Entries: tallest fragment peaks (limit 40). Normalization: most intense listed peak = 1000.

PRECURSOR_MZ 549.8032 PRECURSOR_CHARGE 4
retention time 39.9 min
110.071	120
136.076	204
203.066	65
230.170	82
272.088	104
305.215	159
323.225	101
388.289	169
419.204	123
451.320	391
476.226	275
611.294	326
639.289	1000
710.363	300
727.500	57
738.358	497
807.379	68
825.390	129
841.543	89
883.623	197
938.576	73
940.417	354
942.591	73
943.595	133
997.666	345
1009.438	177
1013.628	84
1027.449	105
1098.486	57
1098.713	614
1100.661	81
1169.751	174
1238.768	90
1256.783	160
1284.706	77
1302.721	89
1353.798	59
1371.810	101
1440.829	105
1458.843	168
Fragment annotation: y1 451.320, y2 883.623, y3 997.666, y4 1098.713, y5 1169.751, y6 1256.783, y7 1371.810, y8 1458.843, b3 419.204, b4 476.226, b5 639.289, b6 738.358, b7 825.390, b8 940.417, b9 1027.449, b10 1098.486, y6-18 1238.768, y7-18 1353.798, y8-18 1440.829, b7-18 807.379, b9-18 1009.438, a5 611.294, a6 710.363, int SD 203.066, Imm-Y 136.076, whole tag 305.215
Likeliest peptide: RFDGYVSDSATNK[+304.2071]K[+304.2071] [99%]
Chemical formula: C84[13C]14H156N22[15N]4O30
Theoretical neutral mass: 2195.1832 Da
Precursor error: +0.2 ppm
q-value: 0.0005
Source protein: Long-chain fatty acid transport protein 1 (Slc27a1, P97849)
Residues: 462-475

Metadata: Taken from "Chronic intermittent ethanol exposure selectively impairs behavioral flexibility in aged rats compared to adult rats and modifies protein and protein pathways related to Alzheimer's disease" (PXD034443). The origin of the sample is Rattus norvegicus. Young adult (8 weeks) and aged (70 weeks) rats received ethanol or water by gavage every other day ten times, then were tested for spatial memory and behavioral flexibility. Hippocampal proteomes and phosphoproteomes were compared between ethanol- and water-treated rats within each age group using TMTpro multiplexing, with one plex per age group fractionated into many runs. Recorded for this sample: material: hippocampus; time: young adult (8 weeks old at start); tmt mix: ethanol gavage and water gavage rats; fraction: 1. Proteolysis: trypsin. Mass spectrometer used: Q Exactive HF.